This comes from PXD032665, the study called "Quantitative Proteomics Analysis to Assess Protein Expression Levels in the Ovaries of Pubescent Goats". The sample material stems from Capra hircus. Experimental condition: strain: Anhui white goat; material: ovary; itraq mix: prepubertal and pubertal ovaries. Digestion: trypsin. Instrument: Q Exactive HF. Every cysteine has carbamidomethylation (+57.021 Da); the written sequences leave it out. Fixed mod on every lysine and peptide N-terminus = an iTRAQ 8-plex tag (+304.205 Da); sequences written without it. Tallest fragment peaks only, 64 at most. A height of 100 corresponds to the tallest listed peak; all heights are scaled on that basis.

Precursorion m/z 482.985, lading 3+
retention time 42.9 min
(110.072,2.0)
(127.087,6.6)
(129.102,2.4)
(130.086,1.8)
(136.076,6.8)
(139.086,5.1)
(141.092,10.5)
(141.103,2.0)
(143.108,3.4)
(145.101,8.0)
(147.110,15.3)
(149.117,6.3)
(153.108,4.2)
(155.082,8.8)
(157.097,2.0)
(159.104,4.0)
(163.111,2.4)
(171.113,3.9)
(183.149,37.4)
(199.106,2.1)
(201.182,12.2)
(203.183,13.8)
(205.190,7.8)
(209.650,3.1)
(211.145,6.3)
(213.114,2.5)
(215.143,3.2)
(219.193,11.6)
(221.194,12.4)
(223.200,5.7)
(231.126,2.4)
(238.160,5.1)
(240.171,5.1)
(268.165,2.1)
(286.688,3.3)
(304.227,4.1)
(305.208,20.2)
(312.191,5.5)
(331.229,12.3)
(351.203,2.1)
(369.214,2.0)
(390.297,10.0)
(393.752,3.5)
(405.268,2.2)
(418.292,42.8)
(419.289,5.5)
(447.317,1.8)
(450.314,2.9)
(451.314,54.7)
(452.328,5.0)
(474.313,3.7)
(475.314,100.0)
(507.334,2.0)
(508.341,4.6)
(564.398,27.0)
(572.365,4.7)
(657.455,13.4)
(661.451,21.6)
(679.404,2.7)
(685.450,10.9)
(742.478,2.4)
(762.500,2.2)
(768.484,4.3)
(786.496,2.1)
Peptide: IGPITPLK - 0.99
Mods: only the fixed ones; Theoretical neutral mass: 1445.9431 Da; Bond coverage: 7 of 7; Measured neutral mass: 1445.933 Da
Peak identities: y(1) (451.314), y(2) (564.398), y(3) (661.451), y(3)^2+ (331.229), y(4) (762.500), b(1) (418.292), b(2) (475.314), b(3) (572.365), b(4) (685.450), b(5) (786.496), b(5)-H2O (768.484), a(1) (390.297), a(2) (447.317), a(4) (657.455), int GP-CO (127.087), int GP (155.082), int TP-CO (171.113), int PI-CO (183.149), int TP (199.106), int PI (211.145), int GPI (268.165), int PIT (312.191), intact tag (305.208)